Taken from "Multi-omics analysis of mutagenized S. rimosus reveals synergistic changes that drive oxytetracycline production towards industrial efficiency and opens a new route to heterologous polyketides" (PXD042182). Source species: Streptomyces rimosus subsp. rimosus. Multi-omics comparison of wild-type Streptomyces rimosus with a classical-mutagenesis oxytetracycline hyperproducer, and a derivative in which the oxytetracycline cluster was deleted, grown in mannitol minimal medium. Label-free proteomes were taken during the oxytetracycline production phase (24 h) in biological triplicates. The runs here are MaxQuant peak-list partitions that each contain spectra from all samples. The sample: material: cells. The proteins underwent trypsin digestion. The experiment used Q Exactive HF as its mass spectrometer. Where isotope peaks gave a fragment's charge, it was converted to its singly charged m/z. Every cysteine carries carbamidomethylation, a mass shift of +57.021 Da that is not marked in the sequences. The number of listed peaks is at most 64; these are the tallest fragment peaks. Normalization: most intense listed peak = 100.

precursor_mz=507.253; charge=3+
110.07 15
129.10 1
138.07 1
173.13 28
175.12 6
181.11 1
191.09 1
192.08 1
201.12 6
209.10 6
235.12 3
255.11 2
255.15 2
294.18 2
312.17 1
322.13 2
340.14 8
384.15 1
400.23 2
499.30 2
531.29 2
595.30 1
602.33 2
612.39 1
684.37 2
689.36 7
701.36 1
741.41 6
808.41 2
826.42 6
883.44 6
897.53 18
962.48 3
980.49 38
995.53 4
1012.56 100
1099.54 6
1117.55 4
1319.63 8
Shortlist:
- SLMAHPGHSANLER (secure)
Explained intensity: 51%
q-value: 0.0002
Protein match: Decarbamoylnovobiocin carbamoyltransferase (novN, A0ABY3YVV6)
Residues: 400-413
Observed mass: 1518.737 Da
Explained peaks:
m/z 110.07: Imm-H
m/z 173.13: a2
m/z 175.12: y1
m/z 181.11: AH-CO internal
m/z 201.12: b2
m/z 209.10: AH internal
m/z 235.12: HP internal
m/z 340.14: MAH internal
m/z 531.29: y4
m/z 602.33: y5
m/z 689.36: y6
m/z 808.41: y7-H2O
m/z 826.42: y7
m/z 883.44: y8
m/z 962.48: y9-H2O
m/z 980.49: y9
m/z 1099.54: y10-H2O
m/z 1117.55: y10
m/z 1319.63: y12